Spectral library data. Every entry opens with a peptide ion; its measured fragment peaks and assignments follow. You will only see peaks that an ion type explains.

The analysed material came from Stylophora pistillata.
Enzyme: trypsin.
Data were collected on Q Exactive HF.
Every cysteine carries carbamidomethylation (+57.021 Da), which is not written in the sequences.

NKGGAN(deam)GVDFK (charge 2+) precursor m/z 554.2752
129.102 / 999 = y1-H2O
865.401 / 924 = y9
294.180 / 805 = y2
120.081 / 494 = immonium F
226.118 / 408 = b2-NH3
733.345 / 356 = y7-H2O
147.112 / 278 = y1
565.296 / 205 = y5
409.207 / 195 = y3
808.381 / 184 = y8
497.250 / 175 = y10²⁺
814.365 / 151 = b9
243.144 / 142 = b2
545.760 / 139 = p-NH3²⁺
130.086 / 119 = y1-NH3
276.168 / 103 = y2-H2O
283.139 / 78 = b3-NH3
680.323 / 74 = y6
300.165 / 74 = b3
225.134 / 71 = b2-H2O
797.339 / 68 = b9-NH3
847.390 / 67 = y9-H2O
387.150 / 52 = int N(deam)GVD
751.360 / 52 = y7
157.097 / 49 = int GV
Match confidence: 99%

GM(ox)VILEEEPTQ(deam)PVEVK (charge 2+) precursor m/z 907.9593
304.132 / 999 = b3
898.484 / 766 = y8
205.064 / 750 = b2
571.343 / 673 = y5
1398.701 / 420 = y12
1285.615 / 388 = y11
417.215 / 371 = b4
1156.566 / 284 = y10
1027.528 / 263 = y9
389.221 / 170 = a4
502.302 / 101 = a5
326.170 / 97 = int Q(deam)PV
276.136 / 91 = a3
147.112 / 89 = y1
425.238 / 82 = int PVEV
530.299 / 75 = b5
1511.767 / 71 = y13
1267.596 / 68 = y11-H2O
595.344 / 65 = b6-CH4SO
227.174 / 64 = int IL
129.102 / 50 = y1-H2O
Match confidence: 95%